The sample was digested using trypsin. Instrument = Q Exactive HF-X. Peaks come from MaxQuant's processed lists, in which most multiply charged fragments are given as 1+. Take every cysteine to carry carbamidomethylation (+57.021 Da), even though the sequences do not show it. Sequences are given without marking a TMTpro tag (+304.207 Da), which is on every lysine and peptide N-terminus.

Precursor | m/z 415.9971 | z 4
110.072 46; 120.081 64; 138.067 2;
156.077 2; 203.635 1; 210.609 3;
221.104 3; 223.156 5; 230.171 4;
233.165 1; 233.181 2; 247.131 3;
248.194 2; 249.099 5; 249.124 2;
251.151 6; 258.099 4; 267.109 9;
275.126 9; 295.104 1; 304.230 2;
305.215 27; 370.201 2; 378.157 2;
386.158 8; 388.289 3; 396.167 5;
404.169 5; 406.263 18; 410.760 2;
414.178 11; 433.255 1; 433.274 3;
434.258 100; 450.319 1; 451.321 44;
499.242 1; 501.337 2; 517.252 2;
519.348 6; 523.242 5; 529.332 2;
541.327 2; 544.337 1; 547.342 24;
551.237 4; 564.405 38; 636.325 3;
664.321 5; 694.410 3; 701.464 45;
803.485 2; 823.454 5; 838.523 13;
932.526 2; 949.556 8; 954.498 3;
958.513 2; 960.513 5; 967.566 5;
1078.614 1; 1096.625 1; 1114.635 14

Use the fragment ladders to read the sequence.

Neutral mass 1659.959 Da (precursor m/z 415.9971, 4+).

The y-ion series, read from the C-terminus, with a start of 19.018 (water plus a proton):
y1 451.321: +432.303 = K(+304.21)
y2 564.405: +113.084 = L/I
y3 701.464: +137.059 = H
y4 838.523: +137.059 = H
y5 967.566: +129.043 = E
y6 1114.635: +147.069 = F
Interval from the last y ion to the full peptide (MH+): 546.33 = possibly E + L/I, after taking off the terminal +304.21 (order not shown)

We read the b series from the N-terminus, starting from a proton (1.007):
b1 434.258: +433.251 = E with the terminal +304.21
b2 547.342: +113.084 = L/I
b3 694.410: +147.068 = F
b4 823.454: +129.044 = E
b5 960.513: +137.059 = H
Subtracting water and the last b ion from MH+: 682.44 = a stretch that the mass alone does not identify

Match: EIFEHHLK, calculated mass 1659.959 Da. The masses do not tell L from I, so that choice is not read from the ladders.

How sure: 0.99
Annotation: {"110.072": "immonium H", "120.081": "immonium F", "223.156": "internal HL-CO", "247.131": "internal HH-CO", "249.099": "internal EH-H2O", "251.151": "internal HL", "267.109": "internal EH", "275.126": "internal HH", "305.215": "whole tag", "386.158": "internal EHH-H2O", "396.167": "internal FEH-H2O", "404.169": "internal EHH", "406.263": "a(1)", "414.178": "internal FEH", "434.258": "b(1)", "451.321": "y(1)", "517.252": "internal EHHL", "519.348": "a(2)", "529.332": "b(2)-H2O", "547.342": "b(2)", "551.237": "internal FEHH", "564.405": "y(2)", "694.410": "b(3)", "701.464": "y(3)", "823.454": "b(4)", "838.523": "y(4)", "949.556": "y(5)-H2O", "960.513": "b(5)", "967.566": "y(5)", "1096.625": "y(6)-H2O", "1114.635": "y(6)"}